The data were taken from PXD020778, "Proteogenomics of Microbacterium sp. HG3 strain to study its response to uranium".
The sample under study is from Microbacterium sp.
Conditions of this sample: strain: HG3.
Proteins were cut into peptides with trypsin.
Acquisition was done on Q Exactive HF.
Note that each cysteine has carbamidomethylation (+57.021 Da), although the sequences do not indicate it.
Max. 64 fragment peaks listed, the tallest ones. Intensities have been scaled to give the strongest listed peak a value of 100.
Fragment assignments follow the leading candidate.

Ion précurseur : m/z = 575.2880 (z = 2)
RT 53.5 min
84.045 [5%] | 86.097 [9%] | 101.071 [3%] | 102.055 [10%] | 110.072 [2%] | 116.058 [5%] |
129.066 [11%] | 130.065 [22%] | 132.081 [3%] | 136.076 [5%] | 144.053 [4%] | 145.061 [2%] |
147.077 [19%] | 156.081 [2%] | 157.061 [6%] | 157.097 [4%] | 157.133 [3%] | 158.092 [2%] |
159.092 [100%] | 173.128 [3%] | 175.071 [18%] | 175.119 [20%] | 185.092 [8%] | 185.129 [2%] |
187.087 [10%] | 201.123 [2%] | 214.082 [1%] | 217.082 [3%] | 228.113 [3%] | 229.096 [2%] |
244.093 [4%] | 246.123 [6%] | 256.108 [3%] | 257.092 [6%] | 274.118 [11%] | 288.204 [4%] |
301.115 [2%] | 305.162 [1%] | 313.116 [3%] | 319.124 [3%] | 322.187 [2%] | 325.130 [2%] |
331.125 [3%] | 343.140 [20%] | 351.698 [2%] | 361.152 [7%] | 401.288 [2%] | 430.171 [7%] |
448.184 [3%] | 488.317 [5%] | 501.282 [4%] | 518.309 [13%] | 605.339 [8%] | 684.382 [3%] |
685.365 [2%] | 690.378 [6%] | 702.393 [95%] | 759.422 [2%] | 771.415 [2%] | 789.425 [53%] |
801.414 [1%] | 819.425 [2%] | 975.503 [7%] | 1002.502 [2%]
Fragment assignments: y1 (175.12), y2 (322.19), y4 (518.31), y5 (605.34), y6 (702.39), y6^2 (351.70), y7 (789.43), y8 (975.50), b2 (175.07), b3 (361.15), b4 (448.18), y1-17 (158.09), y2-17 (305.16), y4-17 (501.28), y6-18 (684.38), y6-17 (685.37), y7-18 (771.42), b2-18 (157.06), b3-18 (343.14), b4-18 (430.17), a2 (147.08), internal-SP-28 (157.10), internal-SP (185.09), internal-SW-28 (246.12), internal-SW-18 (256.11), internal-SW (274.12), imm W (159.09)
Ranked matches: {"SSWSPSPVFR": "very strong"}
Modifications: none
Calculated mass: 1148.5615 Da
Matched intensity: 73%
Precursor neutral mass: 1148.561 Da
Residues the ladder does not order: P7-V8